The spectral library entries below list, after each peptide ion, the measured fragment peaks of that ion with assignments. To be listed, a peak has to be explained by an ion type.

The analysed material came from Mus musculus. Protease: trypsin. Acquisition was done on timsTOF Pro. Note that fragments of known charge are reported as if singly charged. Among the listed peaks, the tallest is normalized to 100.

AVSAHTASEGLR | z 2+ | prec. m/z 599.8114
- 240.132 (2) b3-H2O
- 258.141 (6) b3
- 296.135 (3) internal SAH
- 311.170 (4) b4-H2O
- 345.221 (8) y3
- 395.201 (1) internal VSAH
- 397.184 (2) internal SAHT
- 438.243 (9) a5
- 448.224 (1) b5-H2O
- 457.236 (3) y4-NH3
- 462.235 (5) y9-H2O²⁺
- 466.237 (5) b5
- 474.266 (5) y4
- 549.278 (3) b6-H2O
- 561.295 (15) y5
- 567.289 (5) b6
- 620.311 (2) b7-H2O
- 632.334 (53) y6
- 638.326 (2) b7
- 715.367 (15) y7-H2O
- 733.381 (100) y7
- 852.427 (18) y8-H2O
- 870.441 (66) y8
- 911.425 (2) b10
- 941.480 (19) y9
- 1010.499 (20) y10-H2O
- 1028.510 (51) y10
- 1109.568 (2) y11-H2O
- 1127.579 (8) y11
- 1198.614 (37) prec
ID confidence: 99%